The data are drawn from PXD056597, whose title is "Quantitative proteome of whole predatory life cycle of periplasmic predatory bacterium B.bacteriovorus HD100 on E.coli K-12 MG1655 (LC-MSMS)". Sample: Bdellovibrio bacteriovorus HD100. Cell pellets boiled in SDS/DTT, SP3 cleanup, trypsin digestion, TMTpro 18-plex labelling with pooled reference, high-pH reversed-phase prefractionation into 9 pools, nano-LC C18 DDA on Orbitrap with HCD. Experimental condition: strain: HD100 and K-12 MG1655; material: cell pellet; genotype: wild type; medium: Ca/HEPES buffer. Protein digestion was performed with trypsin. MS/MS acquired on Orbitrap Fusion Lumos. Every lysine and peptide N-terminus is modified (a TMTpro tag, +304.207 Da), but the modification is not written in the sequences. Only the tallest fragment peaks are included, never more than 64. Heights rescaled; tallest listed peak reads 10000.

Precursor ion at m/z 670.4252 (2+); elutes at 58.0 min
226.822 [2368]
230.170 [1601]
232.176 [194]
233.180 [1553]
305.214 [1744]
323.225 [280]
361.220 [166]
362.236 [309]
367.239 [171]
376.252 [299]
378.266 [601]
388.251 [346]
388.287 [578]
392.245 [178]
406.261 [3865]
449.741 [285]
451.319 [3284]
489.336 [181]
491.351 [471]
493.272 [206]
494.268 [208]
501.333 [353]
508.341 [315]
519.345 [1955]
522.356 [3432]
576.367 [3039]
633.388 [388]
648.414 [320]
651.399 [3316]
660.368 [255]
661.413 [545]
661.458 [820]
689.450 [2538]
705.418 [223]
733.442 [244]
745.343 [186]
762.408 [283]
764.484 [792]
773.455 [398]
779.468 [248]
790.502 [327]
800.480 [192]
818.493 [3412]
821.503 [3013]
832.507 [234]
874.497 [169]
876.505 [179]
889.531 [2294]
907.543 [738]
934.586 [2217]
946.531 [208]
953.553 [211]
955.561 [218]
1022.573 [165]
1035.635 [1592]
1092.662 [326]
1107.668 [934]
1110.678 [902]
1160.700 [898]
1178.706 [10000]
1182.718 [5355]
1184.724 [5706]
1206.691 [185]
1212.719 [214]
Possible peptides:
#1 TLGIEAK (prob. 0.99)
Chemical formula: C48[13C]14H108N10[15N]4O17
Calculated monoisotopic mass: 1338.8368 Da
Cleavages seen: 6 of 6
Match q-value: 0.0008
Source protein: PLD phosphodiesterase domain-containing protein (Bd3603, Q6MHE6)
Residues: 564-570
Species: Bdellovibrio bacteriovorus
Observed mass: 1338.836 Da
Residues the ladder does not order: none
Identified fragments:
- 451.319: y1
- 522.356: y2
- 651.399: y3
- 764.484: y4
- 821.503: y5
- 934.586: y6
- 406.261: b1
- 519.345: b2
- 576.367: b3
- 689.450: b4
- 818.493: b5
- 889.531: b6
- 633.388: y3-H2O
- 501.333: b2-H2O
- 800.480: b5-H2O
- 378.266: a1
- 491.351: a2
- 661.458: a4
- 790.502: a5
- 661.413: p-H2O^2+
- 305.214: whole tag